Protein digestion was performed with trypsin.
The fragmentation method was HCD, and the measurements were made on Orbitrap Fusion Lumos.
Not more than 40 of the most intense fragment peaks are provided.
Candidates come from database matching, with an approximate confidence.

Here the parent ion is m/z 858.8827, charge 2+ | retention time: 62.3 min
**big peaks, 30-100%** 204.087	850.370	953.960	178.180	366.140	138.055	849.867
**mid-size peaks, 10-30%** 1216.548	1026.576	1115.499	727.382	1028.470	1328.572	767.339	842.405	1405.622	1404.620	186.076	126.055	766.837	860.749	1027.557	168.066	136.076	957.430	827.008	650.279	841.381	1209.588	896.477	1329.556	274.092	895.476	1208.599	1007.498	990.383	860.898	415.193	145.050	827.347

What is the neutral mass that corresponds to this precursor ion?
Computed: 1715.751 Da. Method: (m/z − 1.00728) × 2.

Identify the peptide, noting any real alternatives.
PSQGMTSADDFFQGTK
ID confidence: very strong, 98%

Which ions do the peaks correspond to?
727.382: y6 | 766.837: y14²⁺ | 767.339: y14²⁺ isotope | 842.405: y7 | 849.867: precursor-H2O²⁺ | 850.370: precursor-NH3²⁺ | 957.430: y8 | 990.383: b10 | 1028.470: y9 | 1115.499: y10 | 1216.548: y11 | 1404.620: y13 | 1405.622: y13 isotope

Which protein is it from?
Dihydropyrimidinase-related protein 1 (Crmp1, P97427, Mus musculus), residues 79 to 94.

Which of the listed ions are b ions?
b10.

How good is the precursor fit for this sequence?
The error is +2.8 ppm relative to the theoretical m/z of 858.8803.